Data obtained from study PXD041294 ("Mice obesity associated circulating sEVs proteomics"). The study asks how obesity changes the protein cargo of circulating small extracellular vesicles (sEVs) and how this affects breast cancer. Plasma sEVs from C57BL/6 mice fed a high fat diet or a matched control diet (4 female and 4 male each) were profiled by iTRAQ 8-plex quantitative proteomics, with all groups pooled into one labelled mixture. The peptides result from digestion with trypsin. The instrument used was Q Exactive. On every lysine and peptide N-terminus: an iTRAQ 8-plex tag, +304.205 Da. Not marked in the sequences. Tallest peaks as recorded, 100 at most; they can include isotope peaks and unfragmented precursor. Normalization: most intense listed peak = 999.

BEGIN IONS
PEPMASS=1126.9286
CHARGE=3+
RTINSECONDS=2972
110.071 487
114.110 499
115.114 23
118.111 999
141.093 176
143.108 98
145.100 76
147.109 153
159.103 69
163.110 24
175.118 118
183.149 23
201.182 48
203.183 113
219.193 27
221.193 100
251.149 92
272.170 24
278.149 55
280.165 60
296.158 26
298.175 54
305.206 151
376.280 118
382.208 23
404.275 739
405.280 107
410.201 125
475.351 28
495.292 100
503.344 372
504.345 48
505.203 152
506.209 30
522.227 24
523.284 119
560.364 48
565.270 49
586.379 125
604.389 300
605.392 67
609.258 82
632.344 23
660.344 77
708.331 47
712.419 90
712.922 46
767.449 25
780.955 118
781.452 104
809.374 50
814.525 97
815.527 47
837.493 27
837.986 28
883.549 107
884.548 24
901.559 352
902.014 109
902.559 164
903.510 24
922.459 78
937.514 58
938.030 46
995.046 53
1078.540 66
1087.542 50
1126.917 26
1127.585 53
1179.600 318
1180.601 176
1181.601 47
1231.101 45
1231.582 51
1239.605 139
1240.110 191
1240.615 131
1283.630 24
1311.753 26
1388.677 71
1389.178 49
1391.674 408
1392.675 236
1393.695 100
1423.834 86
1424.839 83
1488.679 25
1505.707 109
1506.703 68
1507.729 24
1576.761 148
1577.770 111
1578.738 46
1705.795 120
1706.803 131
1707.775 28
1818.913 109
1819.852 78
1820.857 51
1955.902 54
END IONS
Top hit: VVTPLSPPTNLHLEANPDTGVLTVSW[+31.9898]ER
Assignment confidence: 90%
Competing matches: n/a
Formula: C143[13C]7H240N39[15N]O48
Calculated mass: 3377.7774 Da
Precursor error: -4.0 ppm
Intensity explained: 80%
Bond coverage: 19 of 27
Neutral mass: 3377.764 Da
Interpreted peaks:
118.111,reporter ion
404.275,b1
114.110,reporter ion
110.071,immonium H
1391.674,y12
503.344,b2
901.559,b6
1179.600,y10
604.389,b3
1392.675,y12 iso1
1240.110,y22++ iso1
1180.601,y10 iso1
902.559,b6 iso1
505.203,y3-NH3
1576.761,y14
1239.605,y22++
1706.803,y15 iso1
1240.615,y22++ iso2
410.201,int(PPTN)
586.379,b3-H2O
1705.795,y15
523.284,int(PPTNL)
376.280,a1
175.118,y1
780.955,b12++
1577.770,y14 iso1
902.014,b14++
1505.707,y13
1818.913,y16
405.280,b1 iso1
883.549,b6-H2O
781.452,b12++ iso1
814.525,b5
251.149,int(LH)
1423.834,b11
1424.839,b11 iso1
609.258,y4
922.459,y7
660.344,int(PPTNLH)
1506.703,y13 iso1
605.392,b3 iso1
1078.540,y9
280.165,int(VTP-H2O)
937.514,b15++
278.149,int(PPT-H2O)
298.175,int(VTP)
1955.902,y17
809.374,y6
504.345,b2 iso1
1181.601,y10 iso2
708.331,y5
815.527,b5 iso1
1231.101,y22-NH3++
506.209,y3-NH3 iso1
475.351,a2
837.493,b13++
296.158,int(PPT)
1488.679,y13-NH3
884.548,b6-H2O iso1
522.227,y3
115.114,reporter ion